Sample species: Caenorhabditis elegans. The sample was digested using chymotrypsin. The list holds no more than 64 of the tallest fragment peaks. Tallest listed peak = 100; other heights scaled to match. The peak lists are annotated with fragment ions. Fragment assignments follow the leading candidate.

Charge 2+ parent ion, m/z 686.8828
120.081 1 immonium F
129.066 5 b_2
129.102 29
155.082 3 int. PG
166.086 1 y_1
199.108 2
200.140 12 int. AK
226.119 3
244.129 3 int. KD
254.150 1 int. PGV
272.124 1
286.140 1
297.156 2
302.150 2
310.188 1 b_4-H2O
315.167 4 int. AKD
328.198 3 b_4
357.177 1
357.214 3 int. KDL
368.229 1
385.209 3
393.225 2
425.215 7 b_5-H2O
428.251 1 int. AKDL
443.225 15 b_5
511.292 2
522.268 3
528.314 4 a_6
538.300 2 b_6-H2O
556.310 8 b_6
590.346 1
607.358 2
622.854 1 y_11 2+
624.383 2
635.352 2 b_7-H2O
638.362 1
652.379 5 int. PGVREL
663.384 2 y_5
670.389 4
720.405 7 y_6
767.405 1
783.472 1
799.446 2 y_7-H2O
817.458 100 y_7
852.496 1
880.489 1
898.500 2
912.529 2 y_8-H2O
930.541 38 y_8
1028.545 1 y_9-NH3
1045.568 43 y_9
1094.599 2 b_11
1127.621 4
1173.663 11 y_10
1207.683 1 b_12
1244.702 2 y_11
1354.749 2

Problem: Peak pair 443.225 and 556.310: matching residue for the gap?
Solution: The residue matching the gap of 113.085 is leucine or isoleucine (L/I), residue mass 113.084.

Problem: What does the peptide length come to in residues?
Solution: 13 amino acid residues.

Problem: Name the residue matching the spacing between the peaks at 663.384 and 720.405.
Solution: The observed gap, 57.021, agrees with the residue mass of glycine (G), 57.021.

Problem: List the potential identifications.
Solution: GAAKDLPGVRELF, almost certain, 99%

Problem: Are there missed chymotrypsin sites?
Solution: Yes, 1; the enzyme did not cut after L12.

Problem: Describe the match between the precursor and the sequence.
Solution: 0.0 ppm, based on a calculated m/z of 686.8828.